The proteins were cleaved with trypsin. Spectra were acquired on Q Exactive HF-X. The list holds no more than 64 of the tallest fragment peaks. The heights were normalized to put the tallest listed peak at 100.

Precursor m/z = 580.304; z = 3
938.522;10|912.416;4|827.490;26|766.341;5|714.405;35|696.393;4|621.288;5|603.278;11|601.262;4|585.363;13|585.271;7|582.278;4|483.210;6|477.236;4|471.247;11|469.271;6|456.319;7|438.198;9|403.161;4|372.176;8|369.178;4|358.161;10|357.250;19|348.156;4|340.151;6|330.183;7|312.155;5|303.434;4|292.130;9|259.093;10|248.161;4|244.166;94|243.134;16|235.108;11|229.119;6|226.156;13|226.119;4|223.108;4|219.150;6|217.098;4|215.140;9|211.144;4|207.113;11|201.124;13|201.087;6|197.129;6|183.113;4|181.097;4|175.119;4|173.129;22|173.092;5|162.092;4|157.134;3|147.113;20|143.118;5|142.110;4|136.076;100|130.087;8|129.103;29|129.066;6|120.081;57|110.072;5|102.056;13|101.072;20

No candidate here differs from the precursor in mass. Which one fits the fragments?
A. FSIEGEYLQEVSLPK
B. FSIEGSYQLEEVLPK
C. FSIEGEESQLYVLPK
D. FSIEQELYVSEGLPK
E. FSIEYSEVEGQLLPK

Option B, FSIEGSYQLEEVLPK. Compare the matched b and y ions: 5 for A, 11 for B, 6 for C, 5 for D and 5 for E.

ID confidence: 0.99
Interpreted peaks: 101.072 (imm(Q)) | 102.056 (imm(E)) | 120.081 (imm(F)) | 129.103 (y1-18) | 130.087 (y1-17) | 136.076 (imm(Y)) | 147.113 (y1) | 173.129 (int. SI-28) | 183.113 (int. SI-18) | 201.124 (int. SI) | 207.113 (a2) | 211.144 (int. LP) | 215.140 (int. IE-28) | 217.098 (b2-18) | 226.156 (y2-18) | 229.119 (int. EV) | 235.108 (b2) | 243.134 (int. IE) | 244.166 (y2) | 259.093 (int. EE) | 292.130 (int. YQ) | 330.183 (b3-18) | 340.151 (int. EEV-18) | 357.250 (y3) | 358.161 (int. EEV) | 372.176 (int. LEE) | 456.319 (y4) | 469.271 (y8-18^2) | 471.247 (int. LEEV) | 477.236 (b4) | 585.363 (y5) | 603.278 (b6-18) | 621.288 (b6) | 696.393 (y6-18) | 714.405 (y6) | 766.341 (b7-18) | 827.490 (y7) | 912.416 (b8) | 938.522 (y8-17)